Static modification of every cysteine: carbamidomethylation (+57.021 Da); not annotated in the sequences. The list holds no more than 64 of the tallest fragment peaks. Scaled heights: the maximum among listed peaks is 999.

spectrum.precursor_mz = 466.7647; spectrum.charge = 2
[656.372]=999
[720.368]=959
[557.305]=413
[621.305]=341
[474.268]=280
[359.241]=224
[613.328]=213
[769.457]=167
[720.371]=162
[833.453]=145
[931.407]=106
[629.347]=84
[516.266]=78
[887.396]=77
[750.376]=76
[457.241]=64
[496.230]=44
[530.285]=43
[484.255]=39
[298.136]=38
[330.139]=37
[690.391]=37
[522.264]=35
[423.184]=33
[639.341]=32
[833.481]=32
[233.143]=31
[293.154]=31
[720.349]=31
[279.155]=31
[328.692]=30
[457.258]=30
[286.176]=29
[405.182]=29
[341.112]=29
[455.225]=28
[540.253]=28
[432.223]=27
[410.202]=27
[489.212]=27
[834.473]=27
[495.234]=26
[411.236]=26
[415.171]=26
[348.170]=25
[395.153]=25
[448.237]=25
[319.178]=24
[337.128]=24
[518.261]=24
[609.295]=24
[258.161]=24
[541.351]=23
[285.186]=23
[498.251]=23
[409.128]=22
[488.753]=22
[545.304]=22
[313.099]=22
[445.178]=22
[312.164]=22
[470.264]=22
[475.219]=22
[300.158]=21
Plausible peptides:
1) VIVM[Oxidation]DLAR: 99%
Formula: C40H73N11O12S
Theoretical neutral mass: 931.5161 Da
Precursor error: -1.3 ppm
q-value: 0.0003
Organism: Caulobacter vibrioides
Fragment annotation: 300.158 (internal DLA), 359.241 (y3), 457.241 (y4-NH3), 474.268 (y4), 557.305 (y5-CH4SO), 621.305 (y5), 656.372 (y6-CH4SO), 720.371 (y6), 769.457 (y7-CH4SO), 833.453 (y7)

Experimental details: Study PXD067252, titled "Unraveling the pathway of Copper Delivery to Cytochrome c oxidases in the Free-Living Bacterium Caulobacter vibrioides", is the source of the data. Source organism: Caulobacter vibrioides NA1000. Sample details: strain: NA1000; material: whole cells. Digestion protease: trypsin. The peptides were measured on timsTOF Pro.